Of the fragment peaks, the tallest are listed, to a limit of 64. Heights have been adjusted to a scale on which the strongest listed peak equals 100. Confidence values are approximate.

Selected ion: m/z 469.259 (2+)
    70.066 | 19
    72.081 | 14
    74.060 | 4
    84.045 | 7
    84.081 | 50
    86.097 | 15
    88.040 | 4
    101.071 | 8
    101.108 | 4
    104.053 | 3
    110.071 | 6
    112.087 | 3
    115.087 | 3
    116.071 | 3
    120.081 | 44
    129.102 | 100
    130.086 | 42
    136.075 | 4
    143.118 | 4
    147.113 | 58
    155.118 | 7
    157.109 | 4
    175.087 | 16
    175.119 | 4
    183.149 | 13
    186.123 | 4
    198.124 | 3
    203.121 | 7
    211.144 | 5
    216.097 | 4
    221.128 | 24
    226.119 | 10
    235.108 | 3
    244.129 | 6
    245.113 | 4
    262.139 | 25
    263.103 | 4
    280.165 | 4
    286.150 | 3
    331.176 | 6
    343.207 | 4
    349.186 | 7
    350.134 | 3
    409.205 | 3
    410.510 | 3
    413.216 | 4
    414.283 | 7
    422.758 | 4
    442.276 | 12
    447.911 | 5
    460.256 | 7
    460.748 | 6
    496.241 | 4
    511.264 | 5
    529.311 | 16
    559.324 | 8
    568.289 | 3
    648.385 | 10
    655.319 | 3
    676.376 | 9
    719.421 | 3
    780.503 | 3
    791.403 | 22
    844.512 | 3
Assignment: RSVVSFDK [confident]
Calculated mass: 936.5029 Da
Explained intensity: 65%
Backbone bonds with an ion: 5 of 7
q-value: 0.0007
Taxon: Mus musculus
Observed mass: 936.503 Da
Order taken from the database: R1-V3
Ion assignments: {"72.081": "immonium V", "84.081": "immonium K-17", "88.040": "immonium D", "101.108": "immonium K", "112.087": "immonium R-17", "120.081": "immonium F", "129.102": "y1-18", "130.086": "y1-17", "147.113": "y1", "244.129": "y2-18", "245.113": "y2-17", "262.139": "y2", "343.207": "b3", "350.134": "internal SFD", "409.205": "y3", "414.283": "a4", "442.276": "b4", "460.256": "precursor-18(2+)", "460.748": "precursor-17(2+)", "496.241": "y4", "529.311": "b5", "648.385": "a6", "676.376": "b6", "791.403": "b7"}

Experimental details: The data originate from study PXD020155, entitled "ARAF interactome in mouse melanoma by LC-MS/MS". Sample from Mus musculus. Proteins were proteolysed with trypsin. Instrument = Q Exactive HF-X; fragmentation = HCD.